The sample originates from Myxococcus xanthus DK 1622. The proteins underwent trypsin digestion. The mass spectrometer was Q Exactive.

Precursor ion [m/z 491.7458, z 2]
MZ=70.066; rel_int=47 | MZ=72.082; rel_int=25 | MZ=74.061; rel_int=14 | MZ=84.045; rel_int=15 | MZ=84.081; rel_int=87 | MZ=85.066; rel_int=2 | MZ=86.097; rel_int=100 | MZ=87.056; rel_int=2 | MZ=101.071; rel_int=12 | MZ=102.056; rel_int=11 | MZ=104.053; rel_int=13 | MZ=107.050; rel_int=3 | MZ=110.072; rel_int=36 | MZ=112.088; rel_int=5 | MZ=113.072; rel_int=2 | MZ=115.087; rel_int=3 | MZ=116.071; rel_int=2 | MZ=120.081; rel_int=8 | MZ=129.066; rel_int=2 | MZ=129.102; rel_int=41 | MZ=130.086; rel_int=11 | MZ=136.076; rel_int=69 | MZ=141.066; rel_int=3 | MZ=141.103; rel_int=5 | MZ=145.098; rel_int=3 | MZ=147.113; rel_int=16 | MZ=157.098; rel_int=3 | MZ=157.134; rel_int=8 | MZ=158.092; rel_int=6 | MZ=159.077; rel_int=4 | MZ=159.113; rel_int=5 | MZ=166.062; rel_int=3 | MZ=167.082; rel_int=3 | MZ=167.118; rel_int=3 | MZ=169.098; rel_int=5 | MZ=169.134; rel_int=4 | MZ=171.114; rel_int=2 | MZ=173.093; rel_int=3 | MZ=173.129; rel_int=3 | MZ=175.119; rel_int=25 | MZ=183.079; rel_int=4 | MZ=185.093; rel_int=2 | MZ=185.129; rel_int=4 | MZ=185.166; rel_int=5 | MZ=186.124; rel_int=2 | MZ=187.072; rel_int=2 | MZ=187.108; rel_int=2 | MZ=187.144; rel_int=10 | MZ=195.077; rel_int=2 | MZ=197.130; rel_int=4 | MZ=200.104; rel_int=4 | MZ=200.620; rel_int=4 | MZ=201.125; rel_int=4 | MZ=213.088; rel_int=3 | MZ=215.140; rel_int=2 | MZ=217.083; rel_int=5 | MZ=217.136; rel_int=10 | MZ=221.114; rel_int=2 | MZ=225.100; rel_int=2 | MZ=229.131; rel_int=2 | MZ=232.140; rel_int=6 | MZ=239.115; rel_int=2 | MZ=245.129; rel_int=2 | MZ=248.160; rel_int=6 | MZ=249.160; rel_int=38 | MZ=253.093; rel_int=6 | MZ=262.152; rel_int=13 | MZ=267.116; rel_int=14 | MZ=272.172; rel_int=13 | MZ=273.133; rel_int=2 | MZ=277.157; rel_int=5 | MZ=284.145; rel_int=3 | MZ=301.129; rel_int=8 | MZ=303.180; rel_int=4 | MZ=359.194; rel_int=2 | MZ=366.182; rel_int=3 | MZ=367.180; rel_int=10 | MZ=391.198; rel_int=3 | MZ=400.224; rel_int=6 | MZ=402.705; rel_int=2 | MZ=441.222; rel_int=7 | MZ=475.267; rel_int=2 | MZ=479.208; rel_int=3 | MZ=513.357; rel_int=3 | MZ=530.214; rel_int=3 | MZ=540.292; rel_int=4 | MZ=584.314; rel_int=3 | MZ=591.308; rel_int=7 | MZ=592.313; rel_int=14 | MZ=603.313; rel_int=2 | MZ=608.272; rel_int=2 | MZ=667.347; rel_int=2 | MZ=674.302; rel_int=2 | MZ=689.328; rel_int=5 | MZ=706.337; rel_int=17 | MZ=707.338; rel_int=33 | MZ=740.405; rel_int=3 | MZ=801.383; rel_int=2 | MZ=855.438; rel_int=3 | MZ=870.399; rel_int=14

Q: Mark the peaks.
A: 175.119 y1, 262.152 y2, 391.198 y3, 591.308 y5, 706.337 y6, 277.157 b2, 158.092 y1-NH3, 249.160 a2, 72.082 imm. V, 74.061 imm. T, 84.045 imm. E-H2O, 86.097 imm. L/I, 102.056 imm. E, 112.088 imm. R-NH3, 136.076 imm. Y

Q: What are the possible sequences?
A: LYDTVESR, 95%

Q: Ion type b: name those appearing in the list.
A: b2.